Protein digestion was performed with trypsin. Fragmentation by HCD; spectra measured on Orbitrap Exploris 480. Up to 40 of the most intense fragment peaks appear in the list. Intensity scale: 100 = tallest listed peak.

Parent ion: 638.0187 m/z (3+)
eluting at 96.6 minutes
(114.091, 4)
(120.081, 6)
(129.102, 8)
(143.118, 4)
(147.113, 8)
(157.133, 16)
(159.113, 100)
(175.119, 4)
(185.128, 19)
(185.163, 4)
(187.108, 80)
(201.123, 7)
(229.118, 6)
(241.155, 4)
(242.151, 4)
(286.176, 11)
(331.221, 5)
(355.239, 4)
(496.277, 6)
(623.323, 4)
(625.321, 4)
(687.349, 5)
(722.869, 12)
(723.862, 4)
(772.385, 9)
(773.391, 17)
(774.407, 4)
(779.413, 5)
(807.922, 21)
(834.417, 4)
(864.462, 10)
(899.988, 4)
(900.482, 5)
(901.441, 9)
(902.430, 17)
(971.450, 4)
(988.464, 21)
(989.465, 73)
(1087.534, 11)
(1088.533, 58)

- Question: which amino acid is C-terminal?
  The residue is arginine (R).

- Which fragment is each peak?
  175.119 y1 +R | 331.221 y2 +R | 623.323 y11^2+ | 687.349 y12^2+ +Q | 722.869 y13^2+ +A | 779.413 y14^2+ +L | 807.922 y15^2+ +G | 864.462 y16^2+ +I | 899.988 y17^2+ +A | 185.128 b2 +IA | 355.239 b4 +IG | 157.133 a2 | 900.482 y17^2+ isotope

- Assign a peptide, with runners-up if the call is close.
  IAIGLAQC(cam)GADVALLDRR - almost certain, 99%
Likely interfering peptide: SVVSEFESYVK (2+, m/z 637.32): 147.113 y1 | 187.108 b2 | 286.176 b3 | 496.277 y4 | 625.321 y5 | 772.385 y6 | 988.464 y8 | 1087.534 y9